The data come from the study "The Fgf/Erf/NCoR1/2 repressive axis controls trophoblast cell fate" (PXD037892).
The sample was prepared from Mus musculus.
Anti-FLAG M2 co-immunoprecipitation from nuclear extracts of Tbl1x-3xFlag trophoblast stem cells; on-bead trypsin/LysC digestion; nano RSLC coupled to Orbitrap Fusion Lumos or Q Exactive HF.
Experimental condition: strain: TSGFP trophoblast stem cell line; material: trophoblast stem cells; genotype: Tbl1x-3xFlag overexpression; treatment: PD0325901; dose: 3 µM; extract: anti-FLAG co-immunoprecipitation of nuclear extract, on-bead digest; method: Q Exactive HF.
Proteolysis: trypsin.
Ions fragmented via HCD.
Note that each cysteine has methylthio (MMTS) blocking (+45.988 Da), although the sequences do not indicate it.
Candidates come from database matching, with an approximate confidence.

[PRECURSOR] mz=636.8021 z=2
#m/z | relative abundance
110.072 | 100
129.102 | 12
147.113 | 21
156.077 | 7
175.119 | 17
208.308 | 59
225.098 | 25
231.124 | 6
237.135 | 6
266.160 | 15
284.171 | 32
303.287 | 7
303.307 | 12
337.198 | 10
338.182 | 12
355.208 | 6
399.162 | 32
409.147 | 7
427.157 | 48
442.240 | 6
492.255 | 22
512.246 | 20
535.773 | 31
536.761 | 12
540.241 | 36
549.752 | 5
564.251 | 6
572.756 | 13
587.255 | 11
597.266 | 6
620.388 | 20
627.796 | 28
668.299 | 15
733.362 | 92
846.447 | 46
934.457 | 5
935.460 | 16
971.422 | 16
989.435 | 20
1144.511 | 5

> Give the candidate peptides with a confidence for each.
* SDSHLGAYSAHK (confidence 0.99)

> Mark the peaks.
110.072 [imm(H)] | 129.102 [y1-H2O+] | 147.113 [y1+] | 225.098 [SH internal] | 266.160 [y2-H2O+] | 284.171 [y2+] | 337.198 [y3-H2O+] | 338.182 [y3-NH3+] | 355.208 [y3+] | 399.162 [a4+] | 409.147 [b4-H2O+] | 427.157 [b4+] | 442.240 [y4+] | 492.255 [y9++] | 512.246 [a5+] | 535.773 [y10++] | 540.241 [b5+] | 597.266 [b6+] | 627.796 [p-H2O++] | 668.299 [b7+] | 733.362 [y7+] | 846.447 [y8+] | 971.422 [b10-H2O+] | 989.435 [b10+]

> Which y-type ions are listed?
y1, y2, y3, y4, y7, y8, y9 and y10.